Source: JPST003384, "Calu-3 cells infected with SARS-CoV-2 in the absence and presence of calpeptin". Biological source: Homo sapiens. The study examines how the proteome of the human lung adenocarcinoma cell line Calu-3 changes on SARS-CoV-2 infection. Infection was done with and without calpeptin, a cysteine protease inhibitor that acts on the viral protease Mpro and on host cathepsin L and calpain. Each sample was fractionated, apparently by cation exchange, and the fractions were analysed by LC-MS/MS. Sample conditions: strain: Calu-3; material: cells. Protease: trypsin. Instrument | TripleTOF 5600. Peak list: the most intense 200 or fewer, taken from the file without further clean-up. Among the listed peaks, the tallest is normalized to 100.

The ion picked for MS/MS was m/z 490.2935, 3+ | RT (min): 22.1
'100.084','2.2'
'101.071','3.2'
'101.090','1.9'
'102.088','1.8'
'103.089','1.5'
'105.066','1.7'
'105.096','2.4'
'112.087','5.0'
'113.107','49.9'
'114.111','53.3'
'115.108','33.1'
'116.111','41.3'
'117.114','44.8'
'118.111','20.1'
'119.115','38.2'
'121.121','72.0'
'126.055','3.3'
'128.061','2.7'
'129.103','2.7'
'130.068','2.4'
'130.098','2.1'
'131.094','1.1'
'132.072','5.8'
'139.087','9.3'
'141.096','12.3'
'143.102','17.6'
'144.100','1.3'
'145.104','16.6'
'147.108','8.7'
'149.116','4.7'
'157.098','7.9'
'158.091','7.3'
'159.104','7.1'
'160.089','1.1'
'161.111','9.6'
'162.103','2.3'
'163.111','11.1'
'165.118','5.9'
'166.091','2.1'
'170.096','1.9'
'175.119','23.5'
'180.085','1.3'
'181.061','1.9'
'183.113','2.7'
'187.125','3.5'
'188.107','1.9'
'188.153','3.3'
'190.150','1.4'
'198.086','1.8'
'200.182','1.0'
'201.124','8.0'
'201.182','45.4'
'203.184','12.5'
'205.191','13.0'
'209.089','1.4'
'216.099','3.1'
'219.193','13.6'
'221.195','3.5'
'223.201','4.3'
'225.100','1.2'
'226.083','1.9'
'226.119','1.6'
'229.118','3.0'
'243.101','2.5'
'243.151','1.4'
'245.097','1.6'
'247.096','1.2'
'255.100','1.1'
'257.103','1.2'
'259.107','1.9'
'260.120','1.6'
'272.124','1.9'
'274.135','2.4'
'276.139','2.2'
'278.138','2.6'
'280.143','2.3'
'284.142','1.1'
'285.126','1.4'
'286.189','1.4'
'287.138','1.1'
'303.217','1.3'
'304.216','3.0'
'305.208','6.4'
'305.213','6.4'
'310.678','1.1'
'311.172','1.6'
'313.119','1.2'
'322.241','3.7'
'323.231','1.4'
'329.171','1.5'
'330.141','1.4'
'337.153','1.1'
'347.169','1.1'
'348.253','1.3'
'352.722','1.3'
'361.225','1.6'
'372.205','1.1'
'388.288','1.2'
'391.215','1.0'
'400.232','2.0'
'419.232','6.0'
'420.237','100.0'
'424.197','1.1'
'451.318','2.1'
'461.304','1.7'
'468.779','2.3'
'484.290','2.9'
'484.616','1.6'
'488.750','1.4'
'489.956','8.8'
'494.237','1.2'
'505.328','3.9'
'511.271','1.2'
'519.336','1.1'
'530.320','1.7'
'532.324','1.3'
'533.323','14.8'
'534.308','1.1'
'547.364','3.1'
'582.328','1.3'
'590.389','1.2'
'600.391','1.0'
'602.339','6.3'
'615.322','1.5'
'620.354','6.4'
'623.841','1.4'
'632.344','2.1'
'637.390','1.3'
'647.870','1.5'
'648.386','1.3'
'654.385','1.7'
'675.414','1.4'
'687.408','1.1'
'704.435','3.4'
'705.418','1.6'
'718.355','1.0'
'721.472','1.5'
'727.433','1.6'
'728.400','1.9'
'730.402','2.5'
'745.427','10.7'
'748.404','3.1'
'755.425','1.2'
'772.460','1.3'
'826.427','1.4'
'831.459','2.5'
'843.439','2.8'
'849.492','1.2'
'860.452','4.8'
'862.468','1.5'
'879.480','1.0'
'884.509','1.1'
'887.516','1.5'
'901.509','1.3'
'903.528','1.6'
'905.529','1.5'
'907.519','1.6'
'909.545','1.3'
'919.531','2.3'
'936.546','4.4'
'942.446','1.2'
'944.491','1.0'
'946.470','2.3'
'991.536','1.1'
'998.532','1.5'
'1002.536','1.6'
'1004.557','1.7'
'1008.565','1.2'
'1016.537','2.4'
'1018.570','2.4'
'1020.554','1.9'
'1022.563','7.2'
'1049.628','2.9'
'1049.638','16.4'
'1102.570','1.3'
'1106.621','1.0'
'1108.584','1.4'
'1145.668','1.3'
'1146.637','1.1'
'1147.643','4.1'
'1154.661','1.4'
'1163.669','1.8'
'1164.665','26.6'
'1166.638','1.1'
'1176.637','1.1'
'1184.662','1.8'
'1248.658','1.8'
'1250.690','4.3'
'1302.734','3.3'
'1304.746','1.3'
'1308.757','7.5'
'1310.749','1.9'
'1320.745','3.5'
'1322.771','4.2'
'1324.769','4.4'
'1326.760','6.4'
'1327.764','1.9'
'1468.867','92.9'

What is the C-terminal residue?
Arginine (R).

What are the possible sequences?
[iTRAQ8plex]-DISQNK[iTRAQ8plex]R (firm, 99%)

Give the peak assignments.
imm(Q) = 101.071; imm(R-NH3) = 112.087; tag reporter = 113.107; tag reporter = 114.111; tag reporter = 115.108; tag reporter = 116.111; tag reporter = 117.114; tag reporter = 118.111; tag reporter = 119.115; tag reporter = 121.121; y1-NH3 = 158.091; y1 = 175.119; y2 2+ = 304.216; cleaved tag = 305.213; internal SQN = 330.141; y3-NH3 2+ = 352.722; b1 = 420.237; y5 2+ = 468.779; precursor-H2O 3+ = 484.290; precursor-NH3 3+ = 484.616; a2 = 505.328; b2 = 533.323; y2-NH3 = 590.389; b3-H2O = 602.339; b3 = 620.354; b6 2+ = 647.870; y3-NH3 = 704.435; y3 = 721.472; b4-H2O = 730.402; b4 = 748.404; b5 = 862.468; y5-NH3 = 919.531; y5 = 936.546; y6 = 1049.638; precursor = 1468.867